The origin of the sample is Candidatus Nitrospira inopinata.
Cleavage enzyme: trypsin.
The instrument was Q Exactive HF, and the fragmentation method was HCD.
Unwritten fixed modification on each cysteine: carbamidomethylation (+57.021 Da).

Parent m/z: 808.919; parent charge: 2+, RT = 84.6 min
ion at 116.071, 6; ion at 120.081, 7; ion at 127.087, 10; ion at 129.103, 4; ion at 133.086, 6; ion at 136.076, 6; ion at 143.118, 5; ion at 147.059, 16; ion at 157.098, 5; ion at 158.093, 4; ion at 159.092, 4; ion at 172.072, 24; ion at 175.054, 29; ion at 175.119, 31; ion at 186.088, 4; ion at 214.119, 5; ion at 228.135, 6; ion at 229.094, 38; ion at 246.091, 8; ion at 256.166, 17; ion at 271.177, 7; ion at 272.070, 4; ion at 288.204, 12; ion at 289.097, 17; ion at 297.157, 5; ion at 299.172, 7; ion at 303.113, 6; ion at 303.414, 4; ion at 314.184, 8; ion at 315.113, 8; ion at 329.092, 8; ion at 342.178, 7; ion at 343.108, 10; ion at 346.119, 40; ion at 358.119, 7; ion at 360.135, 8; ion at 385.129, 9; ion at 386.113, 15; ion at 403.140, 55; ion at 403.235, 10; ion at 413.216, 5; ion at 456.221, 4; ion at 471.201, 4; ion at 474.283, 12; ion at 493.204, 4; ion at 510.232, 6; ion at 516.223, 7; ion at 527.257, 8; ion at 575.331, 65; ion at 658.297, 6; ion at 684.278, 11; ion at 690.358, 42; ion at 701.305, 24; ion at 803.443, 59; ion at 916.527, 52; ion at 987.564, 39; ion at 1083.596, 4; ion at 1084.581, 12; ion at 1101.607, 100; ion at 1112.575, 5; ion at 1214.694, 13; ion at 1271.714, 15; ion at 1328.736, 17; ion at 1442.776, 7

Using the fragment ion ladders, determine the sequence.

Precursor: m/z 808.919; charge: 2+; neutral mass: 1615.823 Da.

Beginning at water plus a proton (19.018), read the y ions from the C-terminus:
y1 175.119: +156.101 = R
y2 288.204: +113.085 = L/I
y3 474.283: +186.079 = W
y4 575.331: +101.048 = T
y5 690.358: +115.027 = D
y6 803.443: +113.085 = L/I
y7 916.527: +113.084 = L/I
y8 987.564: +71.037 = A
y9 1101.607: +114.043 = N
y10 1214.694: +113.087 = L/I
y11 1271.714: +57.020 = G
y12 1328.736: +57.022 = G
y13 1442.776: +114.040 = N
MH+ minus the last y ion: 174.05 = perhaps S + S

b series | from N-terminus | start H+ (1.007):
b? 175.054: +174.047 = perhaps S + S
b? 289.097: +114.043 = N
b? 346.119: +57.022 = G
b? 403.140: +57.021 = G
b? 516.223: +113.083 = L/I
b? 701.305: +185.082 = a gap consistent with A + N, or G + Q

These singly charged ions give only part of the sequence: {174.047}NGGLNALLDTWLR. Leu and Ile weigh the same, so both are written L.

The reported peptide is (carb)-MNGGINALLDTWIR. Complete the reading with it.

- (carb)-M: calculated 174.046, observed 174.047
The peptide's calculated mass is 1615.814 Da.

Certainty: 0.85
Assignments: a1 147.06, y1-17 158.09, W immonium 159.09, int NG 172.07, b1 175.05, y1 175.12, int NA 186.09, int IN 228.14, int NGG 229.09, y2-17 271.18, b2-17 272.07, y2 288.20, b2 289.10, int INA 299.17, b3-17 329.09, int NGGI 342.18, b3 346.12, b4-18 385.13, b4-17 386.11, b4 403.14, y3 474.28, b5 516.22, y4 575.33, b7-17 684.28, y5 690.36, b7 701.31, y6 803.44, y7 916.53, y8 987.56, y9-18 1083.60, y9-17 1084.58, y9 1101.61, y10 1214.69, y11 1271.71, y12 1328.74, y13 1442.78